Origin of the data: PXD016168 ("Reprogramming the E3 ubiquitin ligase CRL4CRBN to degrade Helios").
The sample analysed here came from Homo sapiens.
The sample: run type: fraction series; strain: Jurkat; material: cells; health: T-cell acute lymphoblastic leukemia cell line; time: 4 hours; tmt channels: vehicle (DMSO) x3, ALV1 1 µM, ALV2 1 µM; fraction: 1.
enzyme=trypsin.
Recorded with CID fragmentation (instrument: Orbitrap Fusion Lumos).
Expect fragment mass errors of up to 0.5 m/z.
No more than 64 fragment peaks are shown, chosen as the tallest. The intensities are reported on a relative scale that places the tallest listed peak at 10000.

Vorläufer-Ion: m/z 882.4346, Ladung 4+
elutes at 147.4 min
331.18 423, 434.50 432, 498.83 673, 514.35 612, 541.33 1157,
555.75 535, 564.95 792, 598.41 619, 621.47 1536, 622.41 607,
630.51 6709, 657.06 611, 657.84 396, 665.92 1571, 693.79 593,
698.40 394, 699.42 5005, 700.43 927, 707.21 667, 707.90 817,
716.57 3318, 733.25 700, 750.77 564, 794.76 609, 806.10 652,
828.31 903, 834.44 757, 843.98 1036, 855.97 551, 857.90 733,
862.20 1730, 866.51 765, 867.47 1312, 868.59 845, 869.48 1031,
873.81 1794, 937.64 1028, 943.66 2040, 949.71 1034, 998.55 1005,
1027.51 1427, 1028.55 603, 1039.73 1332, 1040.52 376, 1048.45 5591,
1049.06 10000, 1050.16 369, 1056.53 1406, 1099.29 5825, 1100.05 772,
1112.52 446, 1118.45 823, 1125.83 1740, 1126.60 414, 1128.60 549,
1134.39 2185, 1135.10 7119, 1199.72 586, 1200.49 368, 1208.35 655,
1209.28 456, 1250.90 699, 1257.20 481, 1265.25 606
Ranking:
1. (+229.16)-TPIGTPAMNM(+15.99)ATPTPGHIMSM(+15.99)TPEQLQAWR (75%)
2. (+229.16)-TPIGTPAMNM(+15.99)ATPTPGHIM(+15.99)SMTPEQLQAWR (5%)
These differ only in where the modification sits.
Neutral mass: 3525.709 Da
Peak labels for the leading candidate:
| m/z | ion |
|---|---|
| 1027.51 | y8 |
| 514.35 | y8²⁺ |
| 1128.60 | y9 |
| 564.95 | y9²⁺ |
| 949.71 | y16²⁺ |
| 1048.45 | y18²⁺ |
| 1099.29 | y19²⁺ |
| 1134.39 | y20²⁺ |
| 1265.25 | y22²⁺ |
| 843.98 | y22³⁺ |
| 943.66 | y25³⁺ |
| 331.18 | b1 |
| 541.33 | b3 |
| 598.41 | b4 |
| 699.42 | b5 |
| 867.47 | b7 |
| 998.55 | b8 |
| 1112.52 | b9 |
| 630.51 | b10²⁺ |
| 665.92 | b11²⁺ |
| 716.57 | b12²⁺ |
| 1039.73 | y18-H2O²⁺ |
| 700.43 | b5+i |
| 868.59 | b7+i |
| 1028.55 | y8+i |